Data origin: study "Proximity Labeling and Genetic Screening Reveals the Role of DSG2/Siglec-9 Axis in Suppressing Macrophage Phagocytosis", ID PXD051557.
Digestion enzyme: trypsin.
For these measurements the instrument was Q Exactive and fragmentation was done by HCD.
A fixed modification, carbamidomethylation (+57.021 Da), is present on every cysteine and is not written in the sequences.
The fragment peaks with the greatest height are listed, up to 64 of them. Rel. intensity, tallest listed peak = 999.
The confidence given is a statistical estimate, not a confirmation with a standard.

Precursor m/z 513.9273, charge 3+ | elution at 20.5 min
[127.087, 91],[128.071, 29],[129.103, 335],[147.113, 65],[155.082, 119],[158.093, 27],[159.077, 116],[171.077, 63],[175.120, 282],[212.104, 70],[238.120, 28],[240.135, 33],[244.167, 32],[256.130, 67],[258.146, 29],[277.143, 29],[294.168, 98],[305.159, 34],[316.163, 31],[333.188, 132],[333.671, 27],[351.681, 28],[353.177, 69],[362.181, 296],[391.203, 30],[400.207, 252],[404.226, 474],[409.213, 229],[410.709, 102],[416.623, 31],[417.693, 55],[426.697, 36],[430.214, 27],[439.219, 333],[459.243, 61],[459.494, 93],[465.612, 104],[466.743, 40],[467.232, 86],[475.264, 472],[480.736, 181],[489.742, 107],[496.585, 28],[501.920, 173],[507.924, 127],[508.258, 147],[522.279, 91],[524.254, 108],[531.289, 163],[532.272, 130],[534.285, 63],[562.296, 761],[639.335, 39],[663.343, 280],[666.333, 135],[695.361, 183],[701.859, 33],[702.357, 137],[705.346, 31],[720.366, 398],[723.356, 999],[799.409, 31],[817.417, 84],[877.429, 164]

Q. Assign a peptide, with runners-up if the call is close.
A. HRVESGGPGTSAASAR
Est. probability: 0.99
Lower-ranked matches: n/a

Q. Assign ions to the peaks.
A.
723.36 b7
562.30 y6
404.23 y4
475.26 y5
720.37 y8
439.22 b9++
362.18 b7++
175.12 y1
663.34 y7
400.21 y9-H2O++
409.21 y9++
695.36 a7
480.74 b10-H2O++
877.43 b9
508.26 precursor-H2O+++ 13C
702.36 y8-H2O
666.33 b6
333.19 y3
507.92 precursor-H2O+++
155.08 internal GP
159.08 internal GT
524.25 b11-H2O++
489.74 b10++
410.71 b8++
294.17 b2
522.28 b4
127.09 internal GP-CO
817.42 y9
212.10 internal GGP
353.18 b7-H2O++
256.13 internal PGT
305.16 b5++
701.86 y15++
799.41 y9-H2O
705.35 b7-H2O
316.16 y3-NH3
277.14 b2-NH3
238.12 internal PGT-H2O
351.68 y8-H2O++
333.67 b6++
158.09 y1-NH3
430.21 b9-H2O++

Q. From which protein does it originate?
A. Multiple myeloma tumor-associated protein 2 (MMTAG2, Q9BU76), residues 151 to 166.

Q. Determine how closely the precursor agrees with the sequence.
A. Theory gives m/z 513.9256; the error is then +3.3 ppm.